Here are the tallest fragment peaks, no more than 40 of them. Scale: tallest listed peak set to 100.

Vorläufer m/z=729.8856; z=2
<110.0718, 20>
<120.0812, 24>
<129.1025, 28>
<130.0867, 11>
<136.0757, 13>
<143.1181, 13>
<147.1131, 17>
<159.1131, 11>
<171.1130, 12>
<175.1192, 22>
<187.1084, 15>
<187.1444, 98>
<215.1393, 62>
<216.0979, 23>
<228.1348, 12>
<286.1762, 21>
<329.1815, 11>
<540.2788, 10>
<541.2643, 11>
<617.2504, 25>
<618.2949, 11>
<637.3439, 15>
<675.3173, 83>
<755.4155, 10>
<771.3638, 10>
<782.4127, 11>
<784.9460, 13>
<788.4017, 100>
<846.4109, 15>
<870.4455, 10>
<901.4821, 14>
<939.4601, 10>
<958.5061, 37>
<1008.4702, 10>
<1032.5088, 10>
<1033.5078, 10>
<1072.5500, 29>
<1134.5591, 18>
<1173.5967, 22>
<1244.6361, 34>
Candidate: TIATNGIIGNTNNR
Reliability: 99%
Other contenders: none found
Chemical formula: C59H103N21O22 | Theoretical neutral mass: 1457.7587 Da | Mass error: -1.4 ppm | Share of listed intensity explained: 65% | Bonds covered: 9 of 13 | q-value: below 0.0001 | Organism: Ectocarpus siliculosus | Observed mass: 1457.757 Da
Matched peaks: {"y7": 788.4017, "a2": 187.1444, "y6": 675.3173, "b2": 215.1393, "y9": 958.5061, "y12": 1244.6361, "y10": 1072.5500, "internal TN": 216.0979, "y11": 1173.5967, "y1": 175.1192, "b3": 286.1762, "y8": 901.4821, "internal GI-CO": 143.1181, "internal GI": 171.1130, "b6-NH3": 541.2643, "y5": 618.2949, "b6-H2O": 540.2788}

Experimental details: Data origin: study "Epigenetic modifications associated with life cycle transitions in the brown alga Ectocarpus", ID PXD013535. organism=Ectocarpus siliculosus. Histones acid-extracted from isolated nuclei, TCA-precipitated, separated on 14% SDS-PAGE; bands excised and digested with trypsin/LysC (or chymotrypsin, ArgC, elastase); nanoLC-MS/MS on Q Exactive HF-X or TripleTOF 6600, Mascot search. Digestion enzyme: trypsin. Recorded with HCD fragmentation (instrument: Q Exactive HF-X).